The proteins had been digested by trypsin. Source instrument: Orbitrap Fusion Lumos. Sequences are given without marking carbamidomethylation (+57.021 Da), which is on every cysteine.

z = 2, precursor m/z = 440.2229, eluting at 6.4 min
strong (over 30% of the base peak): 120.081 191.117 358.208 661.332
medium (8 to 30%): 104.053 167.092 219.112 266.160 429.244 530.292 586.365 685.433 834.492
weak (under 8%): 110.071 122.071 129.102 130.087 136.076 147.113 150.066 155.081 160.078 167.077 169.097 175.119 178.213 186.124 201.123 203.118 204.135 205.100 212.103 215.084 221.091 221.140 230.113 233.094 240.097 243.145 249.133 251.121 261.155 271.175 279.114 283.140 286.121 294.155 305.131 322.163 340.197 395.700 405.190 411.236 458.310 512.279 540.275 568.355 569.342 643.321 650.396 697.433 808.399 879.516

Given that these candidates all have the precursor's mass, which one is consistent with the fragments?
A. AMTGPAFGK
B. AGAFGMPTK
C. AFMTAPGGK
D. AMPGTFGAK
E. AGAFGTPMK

C, namely AFMTAPGGK.

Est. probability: 0.99
Assignments:
- 104.05: immonium M
- 120.08: immonium F
- 129.10: y1-H2O
- 130.09: y1-NH3
- 147.11: y1
- 155.08: internal PG
- 169.10: internal AP
- 186.12: y2-H2O
- 191.12: a2
- 204.14: y2
- 205.10: internal MT-CO
- 212.10: internal PGG
- 215.08: internal MT-H2O
- 219.11: b2
- 233.09: internal MT
- 243.15: y3-H2O
- 251.12: internal FM-CO
- 261.16: y3
- 279.11: internal FM
- 283.14: internal APGG
- 340.20: y4-H2O
- 358.21: y4
- 395.70: y8-H2O(2+)
- 429.24: y5
- 512.28: y6-H2O
- 530.29: y6
- 643.32: y7-H2O
- 661.33: y7
- 808.40: y8